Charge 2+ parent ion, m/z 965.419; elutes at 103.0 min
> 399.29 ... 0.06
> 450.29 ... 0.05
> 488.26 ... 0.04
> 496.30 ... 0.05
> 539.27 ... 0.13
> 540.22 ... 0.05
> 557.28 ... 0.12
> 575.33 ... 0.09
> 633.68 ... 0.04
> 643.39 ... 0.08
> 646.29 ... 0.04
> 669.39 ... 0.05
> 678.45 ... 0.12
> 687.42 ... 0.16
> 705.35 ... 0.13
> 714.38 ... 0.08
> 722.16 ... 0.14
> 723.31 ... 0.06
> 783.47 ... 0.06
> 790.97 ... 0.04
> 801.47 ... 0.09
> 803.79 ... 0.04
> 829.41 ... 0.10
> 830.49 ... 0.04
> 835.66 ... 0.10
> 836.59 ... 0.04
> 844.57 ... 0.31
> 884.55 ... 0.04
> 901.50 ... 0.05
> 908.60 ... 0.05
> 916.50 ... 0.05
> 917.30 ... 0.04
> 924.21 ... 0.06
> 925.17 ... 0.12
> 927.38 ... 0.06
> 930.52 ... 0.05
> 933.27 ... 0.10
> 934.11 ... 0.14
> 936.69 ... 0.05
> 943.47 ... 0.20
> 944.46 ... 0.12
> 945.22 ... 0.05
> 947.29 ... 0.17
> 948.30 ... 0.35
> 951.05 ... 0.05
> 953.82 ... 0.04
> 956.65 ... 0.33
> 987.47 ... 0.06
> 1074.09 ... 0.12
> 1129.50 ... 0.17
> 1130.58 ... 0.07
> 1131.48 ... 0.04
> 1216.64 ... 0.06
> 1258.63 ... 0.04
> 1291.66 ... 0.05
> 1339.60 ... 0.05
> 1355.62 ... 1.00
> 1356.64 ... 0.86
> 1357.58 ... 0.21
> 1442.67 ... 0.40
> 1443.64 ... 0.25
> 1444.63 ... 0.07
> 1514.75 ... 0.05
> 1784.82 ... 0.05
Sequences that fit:
#1 LESSASPEWNDAFM(ox)MAK (moderate, 70%)
#2 LESSASPEWNDAFMM(ox)AK (very weak, 30%)
Measured neutral mass: 1928.823 Da
Assigned peaks for the leading candidate:
b4-H2O	399.29
b5	488.26
y4	496.30
b6-H2O	557.28
b6	575.33
y5	643.39
y11-H2O^2+	669.39
y11^2+	678.45
y6	714.38
y12^2+	722.16
b8-H2O	783.47
b8	801.47
y7	829.41
y7 iso1	830.49
y15-H2O^2+	835.66
y15^2+	844.57
y8	943.47
y8 iso1	944.46
precursor-H2O^2+	956.65
b9	987.47
y9	1129.50
y9 iso1	1130.58
b11	1216.64
y10	1258.63
y11	1355.62
y11 iso1	1356.64
y12	1442.67
y12 iso1	1443.64

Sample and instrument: Sample origin: Magallana gigas. Recorded for this sample: material: gill mitochondria; extract: phosphoprotein-enriched mitochondrial proteins. Proteins were subjected to digestion with trypsin. Fragmentation was done with CID. Fragments were measured at unit resolution, so match them within 0.5 m/z.